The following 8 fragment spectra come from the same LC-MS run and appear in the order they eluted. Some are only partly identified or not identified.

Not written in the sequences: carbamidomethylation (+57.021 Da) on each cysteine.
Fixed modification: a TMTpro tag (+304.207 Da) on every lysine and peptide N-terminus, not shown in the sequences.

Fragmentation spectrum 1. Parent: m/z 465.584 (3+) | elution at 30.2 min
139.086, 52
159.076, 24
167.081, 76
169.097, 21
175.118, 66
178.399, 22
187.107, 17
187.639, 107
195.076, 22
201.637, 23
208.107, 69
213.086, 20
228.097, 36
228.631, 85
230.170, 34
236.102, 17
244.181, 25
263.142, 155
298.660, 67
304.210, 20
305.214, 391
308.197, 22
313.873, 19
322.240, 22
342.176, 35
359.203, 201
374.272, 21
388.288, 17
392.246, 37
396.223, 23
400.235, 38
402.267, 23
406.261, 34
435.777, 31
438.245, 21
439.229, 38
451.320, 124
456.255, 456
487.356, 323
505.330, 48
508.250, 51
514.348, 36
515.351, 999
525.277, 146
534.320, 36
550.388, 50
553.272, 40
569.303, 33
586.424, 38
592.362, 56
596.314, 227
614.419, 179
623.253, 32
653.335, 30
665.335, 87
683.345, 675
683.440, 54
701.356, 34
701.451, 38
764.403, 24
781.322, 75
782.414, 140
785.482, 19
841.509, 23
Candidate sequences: {"PIVSAS[Phospho]PPSR": "99%"}
Cleavages seen: 8 of 9 | Measured neutral mass: 1393.730 Da | Residues the ladder does not order: P8-S9
Peak labels: 175.118 -> y1 +R, 359.203 -> y3 +PS, 456.255 -> y4 +P, 228.631 -> y4^2, 623.253 -> y5 +S[Phospho], 781.322 -> y7 +SA, 402.267 -> b1 +P, 515.351 -> b2 +I, 614.419 -> b3 +V, 701.451 -> b4 +S, 342.176 -> y3-NH3, 438.245 -> y4-H2O, 439.229 -> y4-NH3, 525.277 -> y5-H3PO4, 263.142 -> y5-H3PO4^2, 596.314 -> y6-H3PO4, 298.660 -> y6-H3PO4^2, 683.345 -> y7-H3PO4, 782.414 -> y8-H3PO4, 683.440 -> b4-H2O, 841.509 -> b6-H3PO4, 374.272 -> a1, 487.356 -> a2, 586.424 -> a3, 159.076 -> int(SA), 169.097 -> int(VS-H2O), 187.107 -> int(VS), 305.214 -> intact tag

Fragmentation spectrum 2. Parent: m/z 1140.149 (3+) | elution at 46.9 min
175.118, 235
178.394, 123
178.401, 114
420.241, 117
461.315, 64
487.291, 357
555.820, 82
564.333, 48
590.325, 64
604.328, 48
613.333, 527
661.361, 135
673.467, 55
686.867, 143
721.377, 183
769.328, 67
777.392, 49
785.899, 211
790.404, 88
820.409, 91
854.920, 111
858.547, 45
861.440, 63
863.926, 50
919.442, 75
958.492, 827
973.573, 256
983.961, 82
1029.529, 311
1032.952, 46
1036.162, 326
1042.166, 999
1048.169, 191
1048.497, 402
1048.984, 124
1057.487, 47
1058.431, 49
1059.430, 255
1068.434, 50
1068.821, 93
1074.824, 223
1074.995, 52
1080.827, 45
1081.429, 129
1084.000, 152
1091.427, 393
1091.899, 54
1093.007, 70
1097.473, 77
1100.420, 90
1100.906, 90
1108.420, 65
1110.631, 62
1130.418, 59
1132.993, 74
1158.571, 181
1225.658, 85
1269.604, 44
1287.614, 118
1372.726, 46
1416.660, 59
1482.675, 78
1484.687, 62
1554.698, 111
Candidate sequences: {"RVIGQDHDFS[Phospho]ES[Phospho]S[Phospho]EEEAPAEASSGALR": "99%"}
Cleavages seen: 17 of 26 | Measured neutral mass: 3417.425 Da | Residues the ladder does not order: V2-I3, G4-Q5, S10-S13, S22-L26
Peak labels: 175.118 -> y1 +R, 590.325 -> y6, 661.361 -> y7 +A, 790.404 -> y8 +E, 861.440 -> y9 +A, 958.492 -> y10 +P, 1029.529 -> y11 +A, 1158.571 -> y12 +E, 1287.614 -> y13 +E, 1416.660 -> y14 +E, 461.315 -> b1 +R, 673.467 -> b3 +VI, 858.547 -> b5 +GQ, 973.573 -> b6 +D, 487.291 -> b6^2, 1110.631 -> b7 +H, 555.820 -> b7^2, 1225.658 -> b8 +D, 613.333 -> b8^2, 1372.726 -> b9 +F, 686.867 -> b9^2, 1269.604 -> y13-H2O, 604.328 -> b8-H2O^2, 721.377 -> b10-H3PO4^2, 785.899 -> b11-H3PO4^2

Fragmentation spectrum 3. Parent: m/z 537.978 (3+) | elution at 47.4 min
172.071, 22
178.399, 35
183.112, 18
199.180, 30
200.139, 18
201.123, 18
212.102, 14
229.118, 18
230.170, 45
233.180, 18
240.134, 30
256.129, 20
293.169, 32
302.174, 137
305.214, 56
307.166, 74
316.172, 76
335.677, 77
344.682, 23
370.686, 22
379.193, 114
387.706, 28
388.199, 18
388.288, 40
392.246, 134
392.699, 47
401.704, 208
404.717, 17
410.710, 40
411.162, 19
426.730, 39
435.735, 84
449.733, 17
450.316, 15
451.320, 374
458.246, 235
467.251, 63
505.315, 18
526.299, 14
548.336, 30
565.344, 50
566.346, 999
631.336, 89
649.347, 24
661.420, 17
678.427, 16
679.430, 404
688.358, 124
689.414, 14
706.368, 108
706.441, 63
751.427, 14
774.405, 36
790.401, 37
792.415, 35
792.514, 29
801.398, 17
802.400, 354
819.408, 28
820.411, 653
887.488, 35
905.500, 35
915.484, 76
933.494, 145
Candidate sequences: {"SS[Dehydrated]STGNLLDK": "35%", "SSS[Dehydrated]TGNLLDK": "35%", "SSST[Dehydrated]GNLLDK": "15%"}
These differ only in where the modification sits.
Measured neutral mass: 1610.912 Da
Peak labels for the leading candidate: 451.320 -> y1 +K, 566.346 -> y2 +D, 679.430 -> y3 +L, 792.514 -> y4 +L, 392.246 -> b1 +S, 649.347 -> b4 +S[Dehydrated]ST, 706.368 -> b5 +G, 820.411 -> b6 +N, 933.494 -> b7 +L, 548.336 -> y2-H2O, 661.420 -> y3-H2O, 631.336 -> b4-H2O, 688.358 -> b5-H2O, 802.400 -> b6-H2O, 915.484 -> b7-H2O, 792.415 -> a6, 905.500 -> a7, 172.071 -> int(GN), 201.123 -> int(LD-CO), 229.118 -> int(LD), 305.214 -> intact tag

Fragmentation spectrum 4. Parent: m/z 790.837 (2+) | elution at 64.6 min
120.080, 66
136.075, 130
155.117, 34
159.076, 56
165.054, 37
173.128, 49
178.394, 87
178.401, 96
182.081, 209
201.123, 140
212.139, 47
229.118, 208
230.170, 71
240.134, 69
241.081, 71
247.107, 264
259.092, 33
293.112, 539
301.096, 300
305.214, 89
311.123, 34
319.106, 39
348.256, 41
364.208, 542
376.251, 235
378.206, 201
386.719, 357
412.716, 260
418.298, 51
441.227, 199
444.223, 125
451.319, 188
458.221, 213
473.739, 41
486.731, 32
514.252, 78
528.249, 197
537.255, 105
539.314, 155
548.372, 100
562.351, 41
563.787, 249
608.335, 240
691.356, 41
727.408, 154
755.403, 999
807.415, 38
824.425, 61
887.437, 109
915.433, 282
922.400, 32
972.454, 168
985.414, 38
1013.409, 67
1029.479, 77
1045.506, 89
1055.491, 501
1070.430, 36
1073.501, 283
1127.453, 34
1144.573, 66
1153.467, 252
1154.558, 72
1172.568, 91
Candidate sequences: {"AYS[Phospho]FCGTVEY": "99%"}
Cleavages seen: 6 of 9 | Measured neutral mass: 1579.659 Da | Residues the ladder does not order: S3-C5, T7-V8
Peak labels: 182.081 -> y1 +Y, 311.123 -> y2 +E, 376.251 -> b1 +A, 539.314 -> b2 +Y, 1013.409 -> b5 +S[Phospho]FC, 1070.430 -> b6 +G, 293.112 -> y2-H2O, 608.335 -> b3-H3PO4, 755.403 -> b4-H3PO4, 915.433 -> b5-H3PO4, 972.454 -> b6-H3PO4, 1073.501 -> b7-H3PO4, 1153.467 -> b7-H2O, 1172.568 -> b8-H3PO4, 348.256 -> a1, 985.414 -> a5, 301.096 -> int(CGT-H2O), 319.106 -> int(CGT), 120.080 -> imm F, 136.075 -> imm Y, 305.214 -> intact tag

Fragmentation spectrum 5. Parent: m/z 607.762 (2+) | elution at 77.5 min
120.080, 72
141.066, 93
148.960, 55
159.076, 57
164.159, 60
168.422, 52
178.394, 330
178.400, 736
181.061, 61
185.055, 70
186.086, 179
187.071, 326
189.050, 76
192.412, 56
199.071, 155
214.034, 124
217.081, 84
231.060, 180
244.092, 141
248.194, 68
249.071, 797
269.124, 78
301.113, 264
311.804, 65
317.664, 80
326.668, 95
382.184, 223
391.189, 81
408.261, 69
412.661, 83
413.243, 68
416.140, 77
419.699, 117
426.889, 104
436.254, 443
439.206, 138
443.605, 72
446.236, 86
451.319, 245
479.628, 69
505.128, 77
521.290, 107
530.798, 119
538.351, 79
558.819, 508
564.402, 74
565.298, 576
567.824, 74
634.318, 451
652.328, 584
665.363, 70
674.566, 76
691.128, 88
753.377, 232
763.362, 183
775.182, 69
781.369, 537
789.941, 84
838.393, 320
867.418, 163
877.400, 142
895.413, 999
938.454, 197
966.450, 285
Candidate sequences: {"MESEGGADD": "99%"}
Cleavages seen: 7 of 8 | Measured neutral mass: 1213.509 Da | Residues the ladder does not order: none
Peak labels: 249.071 -> y2 +DD, 436.254 -> b1 +M, 565.298 -> b2 +E, 652.328 -> b3 +S, 781.369 -> b4 +E, 838.393 -> b5 +G, 895.413 -> b6 +G, 966.450 -> b7 +A, 231.060 -> y2-H2O, 416.140 -> y5-H2O, 634.318 -> b3-H2O, 763.362 -> b4-H2O, 877.400 -> b6-H2O, 408.261 -> a1, 753.377 -> a4, 867.418 -> a6, 938.454 -> a7, 159.076 -> int(EG-CO), 186.086 -> int(GGA), 187.071 -> int(EG), 199.071 -> int(ES-H2O), 217.081 -> int(ES), 244.092 -> int(EGG), 301.113 -> int(GGAD)

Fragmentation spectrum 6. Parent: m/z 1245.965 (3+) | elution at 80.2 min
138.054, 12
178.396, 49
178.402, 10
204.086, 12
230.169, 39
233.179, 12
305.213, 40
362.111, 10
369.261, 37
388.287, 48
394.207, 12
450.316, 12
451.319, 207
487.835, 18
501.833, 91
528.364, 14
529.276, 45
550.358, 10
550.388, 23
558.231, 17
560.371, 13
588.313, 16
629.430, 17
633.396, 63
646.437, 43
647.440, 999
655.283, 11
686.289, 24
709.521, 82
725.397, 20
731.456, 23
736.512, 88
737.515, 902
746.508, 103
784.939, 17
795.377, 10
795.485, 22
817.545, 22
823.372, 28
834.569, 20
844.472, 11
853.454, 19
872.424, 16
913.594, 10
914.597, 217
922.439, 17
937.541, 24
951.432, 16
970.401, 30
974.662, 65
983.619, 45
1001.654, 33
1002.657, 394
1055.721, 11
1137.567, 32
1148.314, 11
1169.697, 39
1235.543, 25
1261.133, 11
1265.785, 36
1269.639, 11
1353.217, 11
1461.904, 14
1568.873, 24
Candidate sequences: {"KPPAPPS[Phospho]PVQSQS[Phospho]PSTNWS[Phospho]PAVPVK": "90%", "KPPAPPS[Phospho]PVQS[Phospho]QSPSTNWS[Phospho]PAVPVK": "10%"}
These differ only in where the modification sits.
Cleavages seen: 11 of 24 | Measured neutral mass: 3734.873 Da | Residues the ladder does not order: P3-A4, P6-Q10, S11-S19
Peak labels for the leading candidate: 451.319 -> y1 +K, 550.388 -> y2 +V, 647.440 -> y3 +P, 746.508 -> y4 +V, 817.545 -> y5 +A, 914.597 -> y6 +P, 737.515 -> b1 +K, 369.261 -> b1^2, 834.569 -> b2 +P, 1002.657 -> b4 +PA, 501.833 -> b4^2, 550.358 -> b5^2 +P, 844.472 -> b10^2, 629.430 -> y3-H2O, 983.619 -> y7-H3PO4, 1169.697 -> y8-H3PO4, 1568.873 -> y12-H3PO4, 784.939 -> y12-H3PO4^2, 1265.785 -> b7-H3PO4, 633.396 -> b7-H3PO4^2, 1461.904 -> b9-H3PO4, 731.456 -> b9-H3PO4^2, 795.485 -> b10-H3PO4^2, 709.521 -> a1, 974.662 -> a4, 362.111 -> int(PPS[Phospho]), 558.231 -> int(PPS[Phospho]PV), 686.289 -> int(PPS[Phospho]PVQ), 305.213 -> intact tag

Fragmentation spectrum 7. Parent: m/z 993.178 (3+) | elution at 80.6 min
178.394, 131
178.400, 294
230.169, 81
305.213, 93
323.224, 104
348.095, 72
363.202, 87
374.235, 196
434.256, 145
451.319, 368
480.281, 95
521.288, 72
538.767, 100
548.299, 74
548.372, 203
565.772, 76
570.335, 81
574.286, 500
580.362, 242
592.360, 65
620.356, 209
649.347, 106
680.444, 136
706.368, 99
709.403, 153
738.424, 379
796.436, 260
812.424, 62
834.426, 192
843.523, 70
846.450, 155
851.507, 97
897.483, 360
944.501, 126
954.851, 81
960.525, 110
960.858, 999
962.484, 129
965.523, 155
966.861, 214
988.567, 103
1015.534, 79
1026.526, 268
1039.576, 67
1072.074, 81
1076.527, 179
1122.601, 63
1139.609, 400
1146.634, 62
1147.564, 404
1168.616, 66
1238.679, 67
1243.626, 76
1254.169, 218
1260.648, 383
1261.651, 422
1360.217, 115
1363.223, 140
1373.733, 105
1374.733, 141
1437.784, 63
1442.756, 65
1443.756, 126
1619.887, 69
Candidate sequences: {"ENTGQQNAIIS[Phospho]PTVLETSEEK as its M+1 isotope": "95%", "ENTGQQNAIISPT[Phospho]VLETSEEK as its M+1 isotope": "5%"}
These differ only in where the modification sits.
Cleavages seen: 18 of 20 | Measured neutral mass: 2976.512 Da (M+1 peak) | Residues the ladder does not order: S11-T13
Peak labels for the leading candidate: 451.319 -> y1 +K, 580.362 -> y2 +E, 709.403 -> y3 +E, 796.436 -> y4 +S, 897.483 -> y5 +T, 1026.526 -> y6 +E, 1139.609 -> y7 +L, 1238.679 -> y8 +V, 434.256 -> b1 +E, 548.299 -> b2 +N, 649.347 -> b3 +T, 706.368 -> b4 +G, 834.426 -> b5 +Q, 962.484 -> b6 +Q, 1076.527 -> b7 +N, 1147.564 -> b8 +A, 1260.648 -> b9 +I, 1373.733 -> b10 +I, 1243.626 -> b9-NH3, 1442.756 -> b11-H3PO4, 305.213 -> intact tag, 1261.651 -> b9+i, 1374.733 -> b10+i, 1443.756 -> b11-H3PO4+i

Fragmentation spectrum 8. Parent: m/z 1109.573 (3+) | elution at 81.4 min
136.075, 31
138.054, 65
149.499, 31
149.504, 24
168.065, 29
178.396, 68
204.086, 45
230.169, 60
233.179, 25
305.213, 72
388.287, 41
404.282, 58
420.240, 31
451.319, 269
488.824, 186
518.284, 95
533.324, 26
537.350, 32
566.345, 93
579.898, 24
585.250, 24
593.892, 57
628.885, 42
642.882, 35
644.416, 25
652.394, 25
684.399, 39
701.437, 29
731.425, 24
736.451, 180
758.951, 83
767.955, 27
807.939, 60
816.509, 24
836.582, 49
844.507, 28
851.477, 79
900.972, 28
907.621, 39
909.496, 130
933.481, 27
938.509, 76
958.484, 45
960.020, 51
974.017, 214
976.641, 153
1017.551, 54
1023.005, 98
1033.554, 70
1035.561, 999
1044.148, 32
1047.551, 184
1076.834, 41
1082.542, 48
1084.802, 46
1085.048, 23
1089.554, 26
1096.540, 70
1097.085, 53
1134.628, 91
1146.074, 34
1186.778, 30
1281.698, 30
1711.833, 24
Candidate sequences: {"VKAS[Phospho]PITNDGEDEFVPSDGLDK as its M+1 isotope": "99%"}
Cleavages seen: 15 of 21 | Measured neutral mass: 3325.697 Da (M+1 peak) | Residues the ladder does not order: S4-I6, T7-D9, G10-E11, G19-L20
Peak labels: 451.319 -> y1 +K, 566.345 -> y2 +D, 736.451 -> y4 +GL, 851.477 -> y5 +D, 938.509 -> y6 +S, 1035.561 -> y7 +P, 518.284 -> y7^2, 1134.628 -> y8 +V, 1281.698 -> y9 +F, 1711.833 -> y13, 404.282 -> b1 +V, 836.582 -> b2 +K, 907.621 -> b3 +A, 642.882 -> b6^2 +S[Phospho]PI, 807.939 -> b9^2 +TND, 900.972 -> b11^2 +GE, 958.484 -> b12^2 +D, 1023.005 -> b13^2 +E, 1096.540 -> b14^2 +F, 1146.074 -> b15^2 +V, 1017.551 -> y7-H2O, 976.641 -> b4-H3PO4, 488.824 -> b4-H3PO4^2, 537.350 -> b5-H3PO4^2, 1186.778 -> b6-H3PO4, 593.892 -> b6-H3PO4^2, 644.416 -> b7-H3PO4^2, 684.399 -> b7-H2O^2, 701.437 -> b8-H3PO4^2, 758.951 -> b9-H3PO4^2, 909.496 -> b12-H3PO4^2, 974.017 -> b13-H3PO4^2, 1047.551 -> b14-H3PO4^2, 1097.085 -> b15-H3PO4^2, 585.250 -> int(PSDGLD), 305.213 -> intact tag

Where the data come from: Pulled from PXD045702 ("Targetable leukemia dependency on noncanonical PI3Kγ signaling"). The sample material stems from Homo sapiens. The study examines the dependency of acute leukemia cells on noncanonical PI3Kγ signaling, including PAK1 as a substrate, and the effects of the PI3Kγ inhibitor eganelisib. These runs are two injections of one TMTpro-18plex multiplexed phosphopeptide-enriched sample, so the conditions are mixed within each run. Urea lysis, reduction/alkylation, LysC/trypsin digestion, TMTpro-18plex labelling, Fe-NTA phosphopeptide enrichment (mini-phos), StageTip desalting; nanoLC on Accucore C18 column, Orbitrap Fusion Lumos with FAIMSpro, high-resolution MS2. For digestion, trypsin was used. Spectra from Orbitrap Fusion Lumos, fragmentation method HCD.